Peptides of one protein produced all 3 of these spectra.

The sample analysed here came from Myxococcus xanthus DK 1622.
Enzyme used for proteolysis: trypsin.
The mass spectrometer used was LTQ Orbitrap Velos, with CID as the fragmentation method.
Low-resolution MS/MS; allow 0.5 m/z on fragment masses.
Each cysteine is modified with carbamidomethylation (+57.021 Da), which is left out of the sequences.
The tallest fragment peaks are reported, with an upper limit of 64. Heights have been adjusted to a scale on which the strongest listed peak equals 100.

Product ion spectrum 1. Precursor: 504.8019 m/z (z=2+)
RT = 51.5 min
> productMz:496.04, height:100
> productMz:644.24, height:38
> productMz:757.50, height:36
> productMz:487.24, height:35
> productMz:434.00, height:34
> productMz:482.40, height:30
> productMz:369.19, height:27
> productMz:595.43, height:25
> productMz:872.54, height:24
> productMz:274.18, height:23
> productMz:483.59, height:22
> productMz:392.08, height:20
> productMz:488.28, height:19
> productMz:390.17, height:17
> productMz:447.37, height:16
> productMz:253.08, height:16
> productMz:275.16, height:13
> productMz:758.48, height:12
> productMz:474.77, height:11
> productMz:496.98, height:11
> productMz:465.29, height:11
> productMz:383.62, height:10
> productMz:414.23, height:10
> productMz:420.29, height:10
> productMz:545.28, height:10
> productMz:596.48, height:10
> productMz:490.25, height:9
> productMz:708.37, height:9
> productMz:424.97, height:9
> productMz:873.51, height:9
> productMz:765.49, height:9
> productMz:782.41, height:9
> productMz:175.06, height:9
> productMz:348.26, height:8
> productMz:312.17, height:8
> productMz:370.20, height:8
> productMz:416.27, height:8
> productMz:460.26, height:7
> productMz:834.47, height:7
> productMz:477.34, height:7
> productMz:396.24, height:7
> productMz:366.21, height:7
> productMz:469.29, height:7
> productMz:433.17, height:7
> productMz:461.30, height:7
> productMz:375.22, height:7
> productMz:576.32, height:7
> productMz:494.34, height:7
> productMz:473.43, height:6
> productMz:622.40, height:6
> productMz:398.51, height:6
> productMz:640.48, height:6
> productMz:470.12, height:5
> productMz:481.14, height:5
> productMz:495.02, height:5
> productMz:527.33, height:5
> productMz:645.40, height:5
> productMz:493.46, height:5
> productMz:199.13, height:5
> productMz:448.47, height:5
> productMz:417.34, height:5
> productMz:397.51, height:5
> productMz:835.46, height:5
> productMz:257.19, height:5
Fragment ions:
* 175.06 = y1
* 312.17 = y2
* 369.19 = y3
* 370.20 = y3 M+1
* 396.24 = b5-H2O
* 414.23 = b5
* 434.00 = y8 2+
* 465.29 = y4-NH3
* 469.29 = y9 2+
* 482.40 = y4
* 496.04 = precursor-H2O 2+
* 527.33 = b6
* 595.43 = y5
* 596.48 = y5 M+1
* 622.40 = b7-H2O
* 640.48 = b7
* 708.37 = y6
* 765.49 = y7
* 834.47 = b9
* 835.46 = b9 M+1
Suggested sequence: AATGLLLGHR
ID confidence: 99%

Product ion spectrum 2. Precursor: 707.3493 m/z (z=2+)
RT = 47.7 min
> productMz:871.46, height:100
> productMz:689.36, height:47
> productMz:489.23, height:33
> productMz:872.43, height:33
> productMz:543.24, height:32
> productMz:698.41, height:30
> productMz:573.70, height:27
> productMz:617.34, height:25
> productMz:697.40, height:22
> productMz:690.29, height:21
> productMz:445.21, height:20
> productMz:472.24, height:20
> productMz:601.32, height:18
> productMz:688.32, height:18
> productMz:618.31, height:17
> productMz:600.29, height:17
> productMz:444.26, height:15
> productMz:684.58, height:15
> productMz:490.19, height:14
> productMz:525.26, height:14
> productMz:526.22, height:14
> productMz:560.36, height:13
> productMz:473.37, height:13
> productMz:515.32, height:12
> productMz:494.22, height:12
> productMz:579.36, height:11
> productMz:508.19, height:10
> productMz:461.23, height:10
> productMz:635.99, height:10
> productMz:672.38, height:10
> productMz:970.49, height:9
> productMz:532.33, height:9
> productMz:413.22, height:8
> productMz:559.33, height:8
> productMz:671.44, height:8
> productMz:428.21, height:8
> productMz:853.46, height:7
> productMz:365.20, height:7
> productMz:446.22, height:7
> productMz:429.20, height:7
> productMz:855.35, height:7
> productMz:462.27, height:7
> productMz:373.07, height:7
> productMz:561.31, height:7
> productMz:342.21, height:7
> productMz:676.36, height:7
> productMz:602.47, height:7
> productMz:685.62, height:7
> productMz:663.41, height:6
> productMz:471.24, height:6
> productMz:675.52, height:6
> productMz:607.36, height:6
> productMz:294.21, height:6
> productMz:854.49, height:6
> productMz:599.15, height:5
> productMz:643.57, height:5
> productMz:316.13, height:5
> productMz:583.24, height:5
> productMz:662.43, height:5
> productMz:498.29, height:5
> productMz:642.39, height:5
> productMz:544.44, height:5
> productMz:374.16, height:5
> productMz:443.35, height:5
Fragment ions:
* 316.13 = b3
* 444.26 = b4
* 445.21 = y4-NH3
* 446.22 = y4-NH3 M+1
* 515.32 = a5
* 525.26 = b5-H2O
* 543.24 = b5
* 559.33 = y5
* 607.36 = y11 2+
* 642.39 = y6-H2O
* 698.41 = precursor-H2O 2+
* 853.46 = y8-H2O
* 855.35 = b8
* 871.46 = y8
* 872.43 = y8 M+1
* 970.49 = y9
Suggested sequence: SLDQVPNTPDAEK
ID confidence: 99%

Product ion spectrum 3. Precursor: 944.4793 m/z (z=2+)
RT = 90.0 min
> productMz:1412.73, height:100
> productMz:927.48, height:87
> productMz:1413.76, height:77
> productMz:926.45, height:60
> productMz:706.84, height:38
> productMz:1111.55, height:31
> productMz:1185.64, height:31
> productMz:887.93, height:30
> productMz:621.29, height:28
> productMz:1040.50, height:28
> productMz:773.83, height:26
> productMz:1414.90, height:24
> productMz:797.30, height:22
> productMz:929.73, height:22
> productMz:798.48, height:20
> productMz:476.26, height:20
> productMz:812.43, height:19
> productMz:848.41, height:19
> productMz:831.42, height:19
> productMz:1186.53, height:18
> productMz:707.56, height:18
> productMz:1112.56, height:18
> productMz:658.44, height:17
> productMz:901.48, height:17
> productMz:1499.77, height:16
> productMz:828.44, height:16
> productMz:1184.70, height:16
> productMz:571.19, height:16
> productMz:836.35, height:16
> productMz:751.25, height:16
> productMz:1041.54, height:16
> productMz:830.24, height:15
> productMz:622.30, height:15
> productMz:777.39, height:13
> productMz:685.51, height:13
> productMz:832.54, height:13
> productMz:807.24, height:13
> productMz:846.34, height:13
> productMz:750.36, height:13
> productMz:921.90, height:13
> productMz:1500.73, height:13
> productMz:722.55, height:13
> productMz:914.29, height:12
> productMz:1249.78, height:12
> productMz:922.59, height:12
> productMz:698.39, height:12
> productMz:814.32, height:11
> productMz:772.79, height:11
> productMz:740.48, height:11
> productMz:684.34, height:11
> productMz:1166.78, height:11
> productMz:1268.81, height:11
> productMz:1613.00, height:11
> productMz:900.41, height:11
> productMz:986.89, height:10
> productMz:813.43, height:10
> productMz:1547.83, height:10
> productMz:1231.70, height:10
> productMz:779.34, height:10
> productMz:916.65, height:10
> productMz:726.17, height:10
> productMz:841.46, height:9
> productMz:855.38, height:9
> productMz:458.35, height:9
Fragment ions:
* 476.26 = b4
* 621.29 = y5
* 622.30 = y5 M+1
* 658.44 = y12 2+
* 706.84 = y13 2+
* 750.36 = y14 2+
* 777.39 = b7
* 831.42 = b8-NH3
* 832.54 = b8-NH3 M+1
* 836.35 = y7
* 848.41 = b8
* 1040.50 = y9
* 1041.54 = y9 M+1
* 1111.55 = y10
* 1112.56 = y10 M+1
* 1412.73 = y13
* 1413.76 = y13 M+1
* 1499.77 = y14
* 1500.73 = y14 M+1
Suggested sequence: FQLSPGFAGFNTPTTFR
ID confidence: 99%

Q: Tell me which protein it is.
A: Lipoprotein (MXAN_4747, Q1D364).

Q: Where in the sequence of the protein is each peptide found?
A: AATGLLLGHR (50-59), SLDQVPNTPDAEK (126-138), FQLSPGFAGFNTPTTFR (209-225).

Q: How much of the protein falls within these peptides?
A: The peptides cover 40 of the 447 residues, i.e. 9%.